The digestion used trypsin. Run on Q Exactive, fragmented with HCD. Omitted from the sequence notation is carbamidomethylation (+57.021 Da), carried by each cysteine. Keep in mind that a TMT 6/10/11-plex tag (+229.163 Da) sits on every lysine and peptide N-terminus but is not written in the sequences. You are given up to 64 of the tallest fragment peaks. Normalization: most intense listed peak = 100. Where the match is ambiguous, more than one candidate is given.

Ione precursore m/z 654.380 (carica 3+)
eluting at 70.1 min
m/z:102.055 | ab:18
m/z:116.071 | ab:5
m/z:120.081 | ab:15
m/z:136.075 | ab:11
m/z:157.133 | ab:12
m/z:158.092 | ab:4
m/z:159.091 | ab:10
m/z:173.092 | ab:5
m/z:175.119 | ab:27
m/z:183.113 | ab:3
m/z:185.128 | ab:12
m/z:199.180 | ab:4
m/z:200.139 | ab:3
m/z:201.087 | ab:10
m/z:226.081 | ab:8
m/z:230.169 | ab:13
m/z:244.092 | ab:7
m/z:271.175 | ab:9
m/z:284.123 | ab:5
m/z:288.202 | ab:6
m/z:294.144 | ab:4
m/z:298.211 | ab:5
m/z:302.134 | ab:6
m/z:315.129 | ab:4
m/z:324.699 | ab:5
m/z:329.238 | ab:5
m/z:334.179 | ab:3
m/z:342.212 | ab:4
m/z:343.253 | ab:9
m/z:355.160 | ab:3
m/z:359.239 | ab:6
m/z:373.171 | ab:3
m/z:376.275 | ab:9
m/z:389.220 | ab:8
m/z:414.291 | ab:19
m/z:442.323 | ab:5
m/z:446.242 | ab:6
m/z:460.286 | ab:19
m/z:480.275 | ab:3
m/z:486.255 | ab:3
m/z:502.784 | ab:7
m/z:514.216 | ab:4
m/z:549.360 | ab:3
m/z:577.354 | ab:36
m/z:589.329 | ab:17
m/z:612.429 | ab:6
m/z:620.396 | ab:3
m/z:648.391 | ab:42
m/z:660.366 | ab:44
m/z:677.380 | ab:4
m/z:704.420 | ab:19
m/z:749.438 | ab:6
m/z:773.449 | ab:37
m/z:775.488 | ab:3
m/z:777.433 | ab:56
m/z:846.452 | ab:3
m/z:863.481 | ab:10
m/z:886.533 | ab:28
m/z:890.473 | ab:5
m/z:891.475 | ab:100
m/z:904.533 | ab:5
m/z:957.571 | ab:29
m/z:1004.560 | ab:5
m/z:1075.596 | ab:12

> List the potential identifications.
{"LAYAENIALLAETALR": "high, 99%"}

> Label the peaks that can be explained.
102.06 imm(E) | 136.08 imm(Y) | 157.13 internal IA-CO | 158.09 y1-NH3 | 173.09 internal TA | 175.12 y1 | 185.13 internal IA | 201.09 internal AE | 226.08 internal EN-H2O | 230.17 tag ion | 244.09 internal EN | 271.18 y2-NH3 | 284.12 internal AET-H2O | 288.20 y2 | 298.21 internal IAL | 302.13 internal AET | 315.13 internal AEN | 342.21 y3-NH3 | 343.25 b1 | 359.24 y3 | 373.17 internal AETA | 414.29 b2 | 460.29 y4 | 549.36 a3 | 577.35 b3 | 589.33 y5 | 620.40 a4 | 648.39 b4 | 660.37 y6 | 749.44 a5 | 773.45 y7 | 777.43 b5 | 863.48 a6 | 886.53 y8 | 891.48 b6 | 957.57 y9 | 1004.56 b7 | 1075.60 b8

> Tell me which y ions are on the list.
y1, y2, y3, y4, y5, y6, y7, y8 and y9.